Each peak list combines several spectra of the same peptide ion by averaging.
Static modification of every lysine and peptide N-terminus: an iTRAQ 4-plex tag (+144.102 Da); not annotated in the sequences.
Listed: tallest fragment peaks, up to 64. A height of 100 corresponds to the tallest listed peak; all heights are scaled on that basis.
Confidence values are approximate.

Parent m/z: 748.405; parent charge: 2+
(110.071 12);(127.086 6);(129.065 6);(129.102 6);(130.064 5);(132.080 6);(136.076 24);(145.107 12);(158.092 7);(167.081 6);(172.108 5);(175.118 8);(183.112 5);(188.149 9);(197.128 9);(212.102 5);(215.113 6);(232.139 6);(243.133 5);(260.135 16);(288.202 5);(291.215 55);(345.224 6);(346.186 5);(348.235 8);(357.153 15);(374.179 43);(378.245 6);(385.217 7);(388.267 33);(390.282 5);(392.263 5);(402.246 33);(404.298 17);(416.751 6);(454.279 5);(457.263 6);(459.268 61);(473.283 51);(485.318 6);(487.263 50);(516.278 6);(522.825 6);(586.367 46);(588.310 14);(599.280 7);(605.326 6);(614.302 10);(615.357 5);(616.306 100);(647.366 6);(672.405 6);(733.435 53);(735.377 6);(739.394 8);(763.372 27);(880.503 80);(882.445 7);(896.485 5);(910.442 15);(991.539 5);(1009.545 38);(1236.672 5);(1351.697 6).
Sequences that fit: {"DNLEFFLAGIGR": "99%"}
Mods: only the fixed ones
Theoretical neutral mass: 1494.7953 Da
Explained intensity: 71%
Cleavages seen: 11 of 11
Stretches of unproven order: none
Peak identities:
129.065  internal AG
145.107  tag ion
158.092  y1-NH3
175.118  y1
215.113  y2-NH3
232.139  y2
243.133  internal LE
260.135  b1
345.224  y3
346.186  a2
357.153  b2-NH3
374.179  b2
385.217  y4-NH3
402.246  y4
459.268  a3
473.283  y5
487.263  b3
586.367  y6
588.310  a4
599.280  b4-NH3
616.306  b4
733.435  y7
735.377  a5
739.394  p-H2O²⁺
763.372  b5
880.503  y8
882.445  a6
910.442  b6
991.539  y9-H2O
1009.545  y9
1236.672  y11

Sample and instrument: This one is from Plasmodium falciparum. Method used for fragmentation: HCD.